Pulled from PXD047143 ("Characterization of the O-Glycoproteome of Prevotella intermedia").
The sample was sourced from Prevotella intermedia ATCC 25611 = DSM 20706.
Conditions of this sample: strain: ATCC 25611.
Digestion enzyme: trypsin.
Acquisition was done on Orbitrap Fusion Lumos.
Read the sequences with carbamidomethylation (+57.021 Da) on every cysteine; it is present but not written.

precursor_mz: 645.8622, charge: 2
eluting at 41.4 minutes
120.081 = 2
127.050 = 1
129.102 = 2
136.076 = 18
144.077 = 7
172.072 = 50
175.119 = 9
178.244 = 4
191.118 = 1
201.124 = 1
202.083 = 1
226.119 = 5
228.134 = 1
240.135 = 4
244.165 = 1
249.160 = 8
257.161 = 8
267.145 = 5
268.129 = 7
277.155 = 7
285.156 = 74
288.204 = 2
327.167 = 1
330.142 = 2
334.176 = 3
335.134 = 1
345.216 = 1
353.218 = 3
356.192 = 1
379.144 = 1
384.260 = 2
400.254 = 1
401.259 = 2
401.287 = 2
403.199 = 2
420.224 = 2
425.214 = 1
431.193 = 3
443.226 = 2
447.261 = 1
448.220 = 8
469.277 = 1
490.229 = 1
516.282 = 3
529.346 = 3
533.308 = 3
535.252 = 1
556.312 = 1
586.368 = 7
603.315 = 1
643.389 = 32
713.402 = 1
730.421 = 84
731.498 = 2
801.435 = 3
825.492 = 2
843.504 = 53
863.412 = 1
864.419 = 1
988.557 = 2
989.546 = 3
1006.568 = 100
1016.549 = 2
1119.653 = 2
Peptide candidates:
1) NGIYLSGGGALLR (very high, 99%)
Mods: none; Molecular formula: C57H95N17O17; Calculated monoisotopic mass: 1289.7092 Da; Precursor error: +0.5 ppm; Matched intensity: 89%; Bond coverage: 10 of 12; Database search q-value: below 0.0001; Species: Prevotella intermedia
Peaks accounted for:
m/z 136.076: Y immonium
m/z 144.077: a2
m/z 172.072: b2
m/z 175.119: y1
m/z 201.124: int. LS
m/z 202.083: int. SGG
m/z 249.160: int. IY-28
m/z 257.161: a3
m/z 267.145: b3-18
m/z 268.129: b3-17
m/z 277.155: int. IY
m/z 285.156: b3
m/z 288.204: y2
m/z 334.176: int. GIY
m/z 384.260: y3-17
m/z 401.287: y3
m/z 420.224: a4
m/z 431.193: b4-17
m/z 447.261: int. GIYL
m/z 448.220: b4
m/z 529.346: y5
m/z 586.368: y6
m/z 643.389: y7
m/z 730.421: y8
m/z 825.492: y9-18
m/z 843.504: y9
m/z 988.557: y10-18
m/z 989.546: y10-17
m/z 1006.568: y10
m/z 1119.653: y11